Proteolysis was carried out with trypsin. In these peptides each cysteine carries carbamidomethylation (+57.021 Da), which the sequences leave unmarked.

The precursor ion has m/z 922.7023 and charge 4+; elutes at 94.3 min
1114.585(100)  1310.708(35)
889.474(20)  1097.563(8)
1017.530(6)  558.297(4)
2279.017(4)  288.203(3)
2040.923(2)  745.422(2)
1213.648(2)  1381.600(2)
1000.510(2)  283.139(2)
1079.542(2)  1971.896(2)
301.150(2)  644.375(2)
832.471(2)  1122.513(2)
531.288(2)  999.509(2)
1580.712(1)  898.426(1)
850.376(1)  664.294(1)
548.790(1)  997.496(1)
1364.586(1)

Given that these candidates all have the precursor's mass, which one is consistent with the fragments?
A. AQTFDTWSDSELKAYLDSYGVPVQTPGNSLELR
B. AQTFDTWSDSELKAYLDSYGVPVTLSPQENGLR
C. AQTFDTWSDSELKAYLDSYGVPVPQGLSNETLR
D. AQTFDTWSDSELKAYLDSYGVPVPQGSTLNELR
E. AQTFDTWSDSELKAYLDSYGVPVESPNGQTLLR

Choice D (AQTFDTWSDSELKAYLDSYGVPVPQGSTLNELR).

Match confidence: very high, 99%
Interpreted peaks:
283.139: b3-H2O+
288.203: y2+
301.150: b3+
531.288: y4+
548.790: y10-H2O++
644.375: y5+
664.294: b6+
745.422: y6+
850.376: b7+
889.474: y8+
1000.510: y9-NH3+
1017.530: y9+
1097.563: y10-NH3+
1114.585: y10+
1213.648: y11+
1310.708: y12+
1381.600: b12+
1580.712: b14+
1971.896: b17+
2040.923: b18-H2O+
2279.017: b20+